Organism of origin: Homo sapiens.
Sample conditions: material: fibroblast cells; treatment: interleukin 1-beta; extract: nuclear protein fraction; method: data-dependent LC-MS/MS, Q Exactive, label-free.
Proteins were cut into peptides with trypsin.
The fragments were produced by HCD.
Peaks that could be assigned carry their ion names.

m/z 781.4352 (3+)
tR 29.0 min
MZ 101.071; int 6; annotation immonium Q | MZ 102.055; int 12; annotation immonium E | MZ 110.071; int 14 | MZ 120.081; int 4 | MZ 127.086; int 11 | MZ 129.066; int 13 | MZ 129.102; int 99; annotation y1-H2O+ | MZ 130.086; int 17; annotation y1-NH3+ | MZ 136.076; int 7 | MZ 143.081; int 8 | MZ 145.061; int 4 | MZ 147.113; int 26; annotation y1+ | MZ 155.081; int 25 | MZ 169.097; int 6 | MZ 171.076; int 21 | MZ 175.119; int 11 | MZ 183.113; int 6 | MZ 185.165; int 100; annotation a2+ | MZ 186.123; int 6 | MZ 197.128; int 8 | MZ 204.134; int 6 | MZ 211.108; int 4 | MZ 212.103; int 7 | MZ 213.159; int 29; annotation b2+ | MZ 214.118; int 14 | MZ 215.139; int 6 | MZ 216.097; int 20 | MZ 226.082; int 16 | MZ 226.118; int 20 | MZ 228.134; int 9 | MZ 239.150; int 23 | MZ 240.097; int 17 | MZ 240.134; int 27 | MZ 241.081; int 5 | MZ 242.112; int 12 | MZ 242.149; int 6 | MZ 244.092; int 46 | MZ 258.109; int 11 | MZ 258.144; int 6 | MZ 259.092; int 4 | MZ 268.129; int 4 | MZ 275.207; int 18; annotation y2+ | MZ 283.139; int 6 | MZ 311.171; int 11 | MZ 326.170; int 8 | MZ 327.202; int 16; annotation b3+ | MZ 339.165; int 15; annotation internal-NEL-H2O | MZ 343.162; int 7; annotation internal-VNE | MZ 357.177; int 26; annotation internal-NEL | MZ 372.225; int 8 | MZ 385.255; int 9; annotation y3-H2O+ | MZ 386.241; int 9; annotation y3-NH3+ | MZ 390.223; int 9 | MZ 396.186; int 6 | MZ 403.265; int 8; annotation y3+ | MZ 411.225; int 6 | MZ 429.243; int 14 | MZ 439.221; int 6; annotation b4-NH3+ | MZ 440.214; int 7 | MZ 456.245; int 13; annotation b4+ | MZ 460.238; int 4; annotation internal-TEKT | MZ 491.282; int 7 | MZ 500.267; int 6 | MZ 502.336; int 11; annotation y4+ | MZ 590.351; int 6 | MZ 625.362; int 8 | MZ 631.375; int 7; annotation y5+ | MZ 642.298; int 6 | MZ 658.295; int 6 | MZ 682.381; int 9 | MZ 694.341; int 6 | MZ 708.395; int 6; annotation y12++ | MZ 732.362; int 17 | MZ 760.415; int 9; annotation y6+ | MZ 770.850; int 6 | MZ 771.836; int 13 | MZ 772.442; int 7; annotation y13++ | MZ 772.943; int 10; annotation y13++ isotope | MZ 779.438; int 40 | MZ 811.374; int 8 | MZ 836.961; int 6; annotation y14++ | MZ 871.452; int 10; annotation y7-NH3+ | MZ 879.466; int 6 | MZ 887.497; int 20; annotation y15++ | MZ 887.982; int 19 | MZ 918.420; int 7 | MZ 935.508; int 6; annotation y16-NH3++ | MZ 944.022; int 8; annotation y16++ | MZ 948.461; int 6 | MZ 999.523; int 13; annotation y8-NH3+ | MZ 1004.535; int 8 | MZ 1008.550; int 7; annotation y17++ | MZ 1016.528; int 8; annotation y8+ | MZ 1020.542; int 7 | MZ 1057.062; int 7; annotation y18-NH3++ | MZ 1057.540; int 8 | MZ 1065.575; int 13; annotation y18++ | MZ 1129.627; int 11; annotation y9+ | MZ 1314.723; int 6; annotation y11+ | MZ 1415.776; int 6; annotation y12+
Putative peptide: LVNELTEKTGKLQQEEVQKK
Est. probability: 99%
Calculated monoisotopic mass: 2341.2853 Da | Error: -0.6 ppm | Source protein: Kinectin (KTN1, Q86UP2) | Residues: 458-477 | Observed mass: 2341.284 Da | Order taken from the database: L1-V2, G10-K11